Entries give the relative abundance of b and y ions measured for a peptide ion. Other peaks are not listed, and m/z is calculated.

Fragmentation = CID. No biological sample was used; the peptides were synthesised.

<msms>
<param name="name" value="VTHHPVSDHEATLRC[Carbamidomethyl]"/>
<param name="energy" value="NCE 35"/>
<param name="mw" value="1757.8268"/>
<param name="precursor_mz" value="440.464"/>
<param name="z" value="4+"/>
<mz_array>159.085 168.078 179.048 191.436 201.123 224.459 224.620 238.124 253.470 275.144 286.651 291.812 296.145 310.663 334.487 335.150 336.185 337.498 363.498 375.184 379.701 380.512 396.521 404.191 428.872 443.714 448.234 474.558 475.241 475.569 501.227 505.744 520.244 527.602 544.743 549.281 553.927 570.265 572.294 594.277 605.784 620.318 642.804 656.307 671.362 711.333 712.849 749.361 758.394 873.421 886.420 1001.447 1010.480 1088.479 1187.547 1284.600</mz_array>
<intensity_array>1 1 24 1 81 8 8 17 3 79 5 2 1 5 6 74 55 120 6 35 4 411 25 338 653 25 79 79 218 218 6 264 6 71 127 262 1000 30 4 38 9 240 229 7 5 108 7 48 1 20 6 1 1 2 2 1</intensity_array>
<assignment>"b4³⁺" "y2²⁺" "y1" "b5³⁺" "b2" "b6³⁺" "y3²⁺" "b4²⁺" "b7³⁺" "y4²⁺" "b5²⁺" "b8³⁺" "y7³⁺" "y5²⁺" "y8³⁺" "y2" "b6²⁺" "b9³⁺" "y9³⁺" "y6²⁺" "b7²⁺" "b10³⁺" "y10³⁺" "b11³⁺" "y11³⁺" "y7²⁺" "y3" "y12³⁺" "b4" "b13³⁺" "y8²⁺" "b9²⁺" "y13³⁺" "b14³⁺" "y9²⁺" "y4" "y14³⁺" "b10²⁺" "b5" "y10²⁺" "b11²⁺" "y5" "y11²⁺" "b12²⁺" "b6" "y12²⁺" "b13²⁺" "y6" "b7" "b8" "y7" "y8" "b9" "y9" "y10" "y11"</assignment>
</msms>

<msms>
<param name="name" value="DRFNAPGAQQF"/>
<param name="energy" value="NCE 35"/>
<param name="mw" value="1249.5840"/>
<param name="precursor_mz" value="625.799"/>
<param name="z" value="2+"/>
<mz_array>272.135 294.145 379.683 415.201 419.204 422.203 479.230 493.241 533.247 543.260 550.262 568.286 604.284 647.315 701.337 718.352 758.358 829.395 832.395 957.454 979.463 1085.512 1135.564</mz_array>
<intensity_array>34 69 1 17 20 55 58 16 145 463 13 5 1000 868 23 115 20 173 13 175 55 13 1</intensity_array>
<assignment>"b2" "y2" "b7²⁺" "b8²⁺" "b3" "y3" "b9²⁺" "y4" "b4" "b10²⁺" "y5" "y10²⁺" "b5" "y6" "b6" "y7" "b7" "b8" "y8" "b9" "y9" "b10" "y10"</assignment>
</msms>

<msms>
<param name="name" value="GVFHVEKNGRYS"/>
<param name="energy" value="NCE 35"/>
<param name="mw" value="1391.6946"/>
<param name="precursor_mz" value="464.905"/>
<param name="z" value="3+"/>
<mz_array>157.097 213.111 221.116 269.113 298.643 304.166 335.171 362.690 399.219 425.214 427.212 456.240 476.746 482.236 484.751 540.293 545.275 562.802 596.279 618.810 644.333 668.344 669.336 724.374 797.430 853.416 952.485 968.495</mz_array>
<intensity_array>61 55 6 20 35 24 7 115 83 2 98 347 179 130 8 59 425 17 259 1000 45 29 176 53 58 28 34 1</intensity_array>
<assignment>"b2" "y3²⁺" "b4²⁺" "y2" "y5²⁺" "b3" "b6²⁺" "y6²⁺" "b7²⁺" "y3" "y7²⁺" "b8²⁺" "y8²⁺" "y4" "b9²⁺" "b5" "y9²⁺" "b10²⁺" "y5" "y10²⁺" "b11²⁺" "y11²⁺" "b6" "y6" "b7" "y7" "y8" "b9"</assignment>
</msms>

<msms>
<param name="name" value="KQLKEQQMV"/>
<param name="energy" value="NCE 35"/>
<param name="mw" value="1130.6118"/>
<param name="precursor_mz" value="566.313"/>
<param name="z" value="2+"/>
<mz_array>249.127 257.161 314.195 370.245 377.185 378.224 438.236 442.253 498.340 502.266 505.244 507.774 627.382 634.286 755.441 762.381 875.466 883.500 1003.524 1014.540</mz_array>
<intensity_array>240 137 23 694 69 110 9 205 625 109 68 1000 228 44 274 344 620 418 700 40</intensity_array>
<assignment>"y2" "b2" "b5²⁺" "b3" "y3" "b6²⁺" "y7²⁺" "b7²⁺" "b4" "y8²⁺" "y4" "b8²⁺" "b5" "y5" "b6" "y6" "y7" "b7" "y8" "b8"</assignment>
</msms>

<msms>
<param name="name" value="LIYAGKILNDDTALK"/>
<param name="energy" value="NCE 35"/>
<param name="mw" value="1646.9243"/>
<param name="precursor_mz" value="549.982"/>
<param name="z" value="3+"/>
<mz_array>166.121 216.644 227.175 260.197 323.700 331.234 380.242 388.693 390.239 432.282 436.784 445.235 461.276 518.297 547.309 565.824 594.335 608.832 629.854 646.392 659.356 662.336 694.875 711.385 751.417 759.476 767.927 776.378 872.560 889.463 986.603 1002.547 1388.742</mz_array>
<intensity_array>1 1 75 1 1 1 1 1 12 9 4 4 14 3 1 2 33 1 61 2 2 7 1 1000 3 4 30 6 2 1 1 1 1</intensity_array>
<assignment>"y3²⁺" "y4²⁺" "b2" "y2" "b6²⁺" "y3" "b7²⁺" "y7²⁺" "b3" "y4" "b8²⁺" "y8²⁺" "b4" "b5" "y5" "y10²⁺" "y11²⁺" "b11²⁺" "y12²⁺" "b6" "b12²⁺" "y6" "b13²⁺" "y13²⁺" "b14²⁺" "b7" "y14²⁺" "y7" "b8" "y8" "b9" "y9" "b13"</assignment>
</msms>

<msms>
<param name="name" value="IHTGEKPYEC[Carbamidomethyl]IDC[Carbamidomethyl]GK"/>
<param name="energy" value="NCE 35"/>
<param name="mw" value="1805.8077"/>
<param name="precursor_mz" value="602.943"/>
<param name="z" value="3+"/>
<mz_array>204.134 205.113 240.100 251.150 269.635 296.642 352.198 364.165 376.657 382.208 409.219 441.178 479.192 528.261 538.262 571.236 592.276 608.277 635.284 664.819 666.357 699.805 722.332 728.316 752.307 778.840 802.348 830.858 847.369 881.349 926.473 1044.412 1055.516 1141.465 1328.630</mz_array>
<intensity_array>3 5 6 267 3 1 32 147 5 1 3 7 32 19 23 66 53 4 31 11 14 15 81 267 40 1000 8 24 19 19 3 8 2 36 2</intensity_array>
<assignment>"y2" "b4²⁺" "y4²⁺" "b2" "b5²⁺" "y5²⁺" "b3" "y3" "y6²⁺" "b7²⁺" "b4" "y7²⁺" "y4" "b9²⁺" "b5" "y9²⁺" "y5" "b10²⁺" "y10²⁺" "b11²⁺" "b6" "y11²⁺" "b12²⁺" "y12²⁺" "y6" "y13²⁺" "b13²⁺" "b14²⁺" "y14²⁺" "y7" "b8" "y8" "b9" "y9" "b11"</assignment>
</msms>

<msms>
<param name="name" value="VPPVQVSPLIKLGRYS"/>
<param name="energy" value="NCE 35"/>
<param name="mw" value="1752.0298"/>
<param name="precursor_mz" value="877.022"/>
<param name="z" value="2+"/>
<mz_array>269.113 294.181 393.250 425.214 475.295 482.236 521.308 567.338 595.320 620.377 636.408 707.409 723.415 742.969 804.461 827.488 836.499 917.545 949.583 1030.630 1046.636 1133.668 1158.724 1232.736 1271.809 1328.830 1360.795 1459.863 1556.916 1653.969</mz_array>
<intensity_array>2 16 96 12 70 33 66 23 76 73 21 62 104 9 5 1000 27 9 9 127 136 187 12 78 15 2 53 17 136 1</intensity_array>
<assignment>"y2" "b3" "b4" "y3" "y8²⁺" "y4" "b5" "y10²⁺" "y5" "b6" "b12²⁺" "b7" "y6" "b14²⁺" "b8" "y15²⁺" "y7" "b9" "y8" "b10" "y9" "y10" "b11" "y11" "b12" "b13" "y12" "y13" "y14" "y15"</assignment>
</msms>